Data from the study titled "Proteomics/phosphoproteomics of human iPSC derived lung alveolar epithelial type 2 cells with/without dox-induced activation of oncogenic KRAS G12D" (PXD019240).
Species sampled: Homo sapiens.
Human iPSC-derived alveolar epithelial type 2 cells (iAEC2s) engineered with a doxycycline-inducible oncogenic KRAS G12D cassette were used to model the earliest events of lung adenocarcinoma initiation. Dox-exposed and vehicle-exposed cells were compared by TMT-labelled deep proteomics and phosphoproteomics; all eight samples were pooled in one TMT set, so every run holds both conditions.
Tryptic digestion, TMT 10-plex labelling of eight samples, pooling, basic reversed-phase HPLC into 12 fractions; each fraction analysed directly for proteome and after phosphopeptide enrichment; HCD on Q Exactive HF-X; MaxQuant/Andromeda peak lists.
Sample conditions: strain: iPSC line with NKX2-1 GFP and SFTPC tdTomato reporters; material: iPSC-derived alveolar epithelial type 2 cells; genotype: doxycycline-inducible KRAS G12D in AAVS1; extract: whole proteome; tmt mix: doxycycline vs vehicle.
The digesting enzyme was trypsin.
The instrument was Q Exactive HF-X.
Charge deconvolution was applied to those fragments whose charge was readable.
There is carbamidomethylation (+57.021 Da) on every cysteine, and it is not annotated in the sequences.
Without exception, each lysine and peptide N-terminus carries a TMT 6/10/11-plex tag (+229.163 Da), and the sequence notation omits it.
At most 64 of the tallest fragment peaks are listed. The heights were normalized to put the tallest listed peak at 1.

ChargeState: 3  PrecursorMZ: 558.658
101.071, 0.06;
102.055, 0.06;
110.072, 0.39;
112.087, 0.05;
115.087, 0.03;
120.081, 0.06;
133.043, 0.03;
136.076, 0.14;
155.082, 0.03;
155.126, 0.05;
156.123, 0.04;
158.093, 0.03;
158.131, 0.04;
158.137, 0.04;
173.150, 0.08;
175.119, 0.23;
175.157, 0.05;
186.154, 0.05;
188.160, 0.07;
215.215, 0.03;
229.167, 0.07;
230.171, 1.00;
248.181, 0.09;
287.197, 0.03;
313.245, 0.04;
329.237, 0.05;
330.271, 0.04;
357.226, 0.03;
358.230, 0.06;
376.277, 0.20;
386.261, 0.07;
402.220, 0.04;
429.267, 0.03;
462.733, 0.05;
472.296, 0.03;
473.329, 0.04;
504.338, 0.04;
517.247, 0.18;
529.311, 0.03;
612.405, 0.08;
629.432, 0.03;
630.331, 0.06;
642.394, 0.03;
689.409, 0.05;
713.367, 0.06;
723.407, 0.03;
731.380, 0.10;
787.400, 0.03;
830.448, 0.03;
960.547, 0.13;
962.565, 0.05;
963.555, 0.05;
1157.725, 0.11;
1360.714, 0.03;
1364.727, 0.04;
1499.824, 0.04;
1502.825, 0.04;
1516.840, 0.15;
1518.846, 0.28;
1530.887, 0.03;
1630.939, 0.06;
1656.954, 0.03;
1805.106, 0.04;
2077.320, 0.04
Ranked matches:
1) GDDLTVTNPKR (confident, 99%)
PTMs: only the fixed ones; Monoisotopic mass: 1672.9514 Da; Share of listed intensity explained: 39%; Bonds covered: 7 of 10; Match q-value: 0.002; Measured neutral mass: 1672.952 Da; Stretches of unproven order: G1-D2, T7-N8, P9-K10
Assignments:
whole tag 230.17
y1 175.12
b3 517.25
y8 1157.73
b5 731.38
y3-NH3 612.41
b5-H2O 713.37
b4 630.33
Imm-R-NH3 112.09
b2 402.22
y1-NH3 158.09
y3 629.43
b6 830.45
y6++ 472.30